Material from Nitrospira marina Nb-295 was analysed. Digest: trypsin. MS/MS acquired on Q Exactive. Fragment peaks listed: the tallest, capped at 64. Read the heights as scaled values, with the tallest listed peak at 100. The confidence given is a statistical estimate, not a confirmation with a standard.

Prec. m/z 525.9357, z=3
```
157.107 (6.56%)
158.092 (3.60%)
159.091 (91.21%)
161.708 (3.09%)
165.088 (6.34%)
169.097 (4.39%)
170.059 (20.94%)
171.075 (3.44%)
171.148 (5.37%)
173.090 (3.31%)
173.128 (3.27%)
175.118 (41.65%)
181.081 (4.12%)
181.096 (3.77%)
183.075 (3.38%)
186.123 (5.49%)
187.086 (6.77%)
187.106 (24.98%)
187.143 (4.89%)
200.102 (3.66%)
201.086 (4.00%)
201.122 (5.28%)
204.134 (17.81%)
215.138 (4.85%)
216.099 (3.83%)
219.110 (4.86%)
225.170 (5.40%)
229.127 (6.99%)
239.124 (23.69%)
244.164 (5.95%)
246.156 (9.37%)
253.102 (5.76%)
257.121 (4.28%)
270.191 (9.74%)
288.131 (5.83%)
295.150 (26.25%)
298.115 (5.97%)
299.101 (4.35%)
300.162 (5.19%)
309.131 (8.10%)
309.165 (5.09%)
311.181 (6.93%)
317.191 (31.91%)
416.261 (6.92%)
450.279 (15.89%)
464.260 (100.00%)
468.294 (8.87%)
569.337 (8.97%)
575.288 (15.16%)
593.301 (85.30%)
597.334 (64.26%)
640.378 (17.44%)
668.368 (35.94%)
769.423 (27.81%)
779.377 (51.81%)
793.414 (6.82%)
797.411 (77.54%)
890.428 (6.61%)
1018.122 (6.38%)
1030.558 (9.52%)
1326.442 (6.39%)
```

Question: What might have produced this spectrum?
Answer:
* RLPTEAEWEFAAR, 0.99

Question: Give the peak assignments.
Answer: 157.107 y1-H2O+; 158.092 y1-NH3+; 159.091 immonium W; 173.090 int(EA-CO); 175.118 y1+; 183.075 int(EA-H2O); 201.086 int(EA); 219.110 int(FA); 229.127 y2-NH3+; 246.156 y2+; 270.191 b2+; 300.162 y3-NH3+; 317.191 y3+; 450.279 b4-H2O+; 464.260 y4+; 468.294 b4+; 569.337 a5+; 575.288 y5-H2O+; 593.301 y5+; 597.334 b5+; 640.378 a6+; 668.368 b6+; 779.377 y6+; 797.411 b7+